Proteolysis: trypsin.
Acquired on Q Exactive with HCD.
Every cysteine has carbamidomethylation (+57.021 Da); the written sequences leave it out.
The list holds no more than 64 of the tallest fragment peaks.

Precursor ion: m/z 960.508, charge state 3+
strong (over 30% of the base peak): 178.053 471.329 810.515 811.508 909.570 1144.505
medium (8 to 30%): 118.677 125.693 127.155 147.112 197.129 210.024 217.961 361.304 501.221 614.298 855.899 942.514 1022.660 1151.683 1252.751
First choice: VEQNEESKEAPVADTTEIVPEIPVKK
Confidence in the match: 90%
Chemical formula: C125H207N31O46 | Intensity explained: 62% | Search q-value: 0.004 | Neutral mass: 2878.502 Da | Stretches of unproven order: V1-A10, P11-T15, P20-I22, P23-K25
Marked peaks: 147.112 [y1], 197.129 [internal-PV], 471.329 [y4], 810.515 [y7], 855.899 [b16-H2O^2], 909.570 [y8], 1022.660 [y9], 1144.505 [b10], 1151.683 [y10], 1252.751 [y11]